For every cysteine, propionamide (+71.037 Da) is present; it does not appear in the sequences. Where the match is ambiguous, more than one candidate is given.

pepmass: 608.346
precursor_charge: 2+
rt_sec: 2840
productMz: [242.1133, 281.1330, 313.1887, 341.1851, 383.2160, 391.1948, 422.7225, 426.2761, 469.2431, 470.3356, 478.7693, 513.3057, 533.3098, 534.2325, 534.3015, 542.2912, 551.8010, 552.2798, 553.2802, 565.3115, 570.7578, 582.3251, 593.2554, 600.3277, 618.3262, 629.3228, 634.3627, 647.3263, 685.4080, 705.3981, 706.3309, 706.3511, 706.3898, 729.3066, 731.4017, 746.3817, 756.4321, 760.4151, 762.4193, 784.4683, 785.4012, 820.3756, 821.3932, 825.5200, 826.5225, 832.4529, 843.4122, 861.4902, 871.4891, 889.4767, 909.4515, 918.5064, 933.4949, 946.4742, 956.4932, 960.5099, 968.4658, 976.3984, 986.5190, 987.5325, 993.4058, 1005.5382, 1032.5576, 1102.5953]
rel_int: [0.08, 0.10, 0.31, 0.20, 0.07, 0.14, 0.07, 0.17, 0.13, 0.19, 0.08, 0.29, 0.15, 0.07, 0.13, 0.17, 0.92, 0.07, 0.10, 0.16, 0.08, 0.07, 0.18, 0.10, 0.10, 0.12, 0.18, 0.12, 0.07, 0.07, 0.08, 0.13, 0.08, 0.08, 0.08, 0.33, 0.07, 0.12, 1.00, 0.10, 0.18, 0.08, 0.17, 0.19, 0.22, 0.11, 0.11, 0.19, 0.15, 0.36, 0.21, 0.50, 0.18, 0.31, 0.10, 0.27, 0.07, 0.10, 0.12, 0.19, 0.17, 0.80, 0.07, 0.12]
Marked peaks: 533.3098 (y4) | 634.3627 (y5) | 705.3981 (y6) | 762.4193 (y7) | 861.4902 (y8) | 918.5064 (y9) | 1005.5382 (y10) | 1102.5953 (y11) | 551.8010 (y11++) | 582.3251 (b7) | 956.4932 (b10) | 987.5325 (y10-H2O) | 242.1133 (internal-PSG) | 341.1851 (internal-PSGV) | 469.2431 (internal-PSGVGA)
Candidates:
- LPSGVGATCVLK 0.99
Formula: C53H94N14O16S
Calculated mass: 1214.6693 Da
Backbone bonds with an ion: 9 of 11
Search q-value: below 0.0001
From protein: ATP-binding cassette sub-family A member 2 (ABCA2, Q9BZC7)
Taxon: Homo sapiens
Precursor neutral mass: 1214.677 Da
Order not fixed by the main ion series: C9-V10, L11-K12

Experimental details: Material from Homo sapiens was analysed. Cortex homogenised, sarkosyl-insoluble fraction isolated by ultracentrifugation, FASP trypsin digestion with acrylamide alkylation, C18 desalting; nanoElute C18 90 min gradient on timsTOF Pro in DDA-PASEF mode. Sample details: material: cerebral cortex; clinical group: Alzheimer disease; extract: sarkosyl-insoluble fraction. Protein digestion was performed with trypsin. MS instrument: timsTOF Pro.